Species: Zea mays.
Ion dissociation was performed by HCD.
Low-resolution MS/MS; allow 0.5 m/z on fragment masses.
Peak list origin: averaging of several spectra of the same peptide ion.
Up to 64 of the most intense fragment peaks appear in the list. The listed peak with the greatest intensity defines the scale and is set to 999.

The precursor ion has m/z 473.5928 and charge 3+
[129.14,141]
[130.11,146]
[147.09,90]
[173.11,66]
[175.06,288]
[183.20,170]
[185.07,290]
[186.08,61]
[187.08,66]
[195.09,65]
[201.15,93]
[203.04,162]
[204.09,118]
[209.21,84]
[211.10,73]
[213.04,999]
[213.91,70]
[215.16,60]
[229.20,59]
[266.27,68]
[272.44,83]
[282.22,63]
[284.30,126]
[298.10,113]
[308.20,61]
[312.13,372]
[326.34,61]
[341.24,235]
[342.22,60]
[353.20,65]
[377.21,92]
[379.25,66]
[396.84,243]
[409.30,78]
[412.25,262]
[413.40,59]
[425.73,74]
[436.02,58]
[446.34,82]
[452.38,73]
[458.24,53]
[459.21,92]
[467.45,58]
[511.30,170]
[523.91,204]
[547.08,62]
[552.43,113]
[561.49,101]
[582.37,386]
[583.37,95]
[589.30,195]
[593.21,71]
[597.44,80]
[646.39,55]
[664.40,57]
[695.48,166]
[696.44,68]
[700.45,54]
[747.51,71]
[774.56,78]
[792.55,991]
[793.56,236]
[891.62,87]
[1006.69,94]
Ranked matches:
- DSLPDVPIAVAHGK (0.99)
Molecular formula: C63H103N17O20
Calculated mass: 1417.7565 Da
Stretches of unproven order: D1-S2, H12-G13
Assignments:
[129.14,141] [y1-H2O]
[130.11,146] [y1-NH3]
[147.09,90] [y1]
[173.11,66] [unknown]
[175.06,288] [a2]
[183.20,170] [unknown]
[185.07,290] [b2-H2O]
[186.08,61] [unknown]
[187.08,66] [unknown]
[195.09,65] [unknown]
[201.15,93] [unknown]
[203.04,162] [b2]
[204.09,118] [unknown]
[209.21,84] [unknown]
[211.10,73] [unknown]
[213.04,999] [unknown]
[213.91,70] [unknown]
[215.16,60] [unknown]
[229.20,59] [unknown]
[266.27,68] [unknown]
[272.44,83] [unknown]
[282.22,63] [unknown]
[284.30,126] [unknown]
[298.10,113] [b3-H2O or y9+++]
[308.20,61] [unknown]
[312.13,372] [unknown]
[326.34,61] [unknown]
[341.24,235] [y3]
[342.22,60] [unknown]
[353.20,65] [unknown]
[377.21,92] [unknown]
[379.25,66] [unknown]
[396.84,243] [y8++]
[409.30,78] [unknown]
[412.25,262] [y4]
[413.40,59] [y4 isotope]
[425.73,74] [unknown]
[436.02,58] [unknown]
[446.34,82] [y9++]
[452.38,73] [unknown]
[458.24,53] [unknown]
[459.21,92] [unknown]
[467.45,58] [unknown]
[511.30,170] [y5]
[523.91,204] [unknown]
[547.08,62] [unknown]
[552.43,113] [y11++]
[561.49,101] [unknown]
[582.37,386] [y6]
[583.37,95] [y6 isotope]
[589.30,195] [unknown]
[593.21,71] [unknown]
[597.44,80] [unknown]
[646.39,55] [unknown]
[664.40,57] [unknown]
[695.48,166] [y7]
[696.44,68] [y7 isotope]
[700.45,54] [unknown]
[747.51,71] [unknown]
[774.56,78] [unknown]
[792.55,991] [y8]
[793.56,236] [y8 isotope]
[891.62,87] [y9]
[1006.69,94] [y10]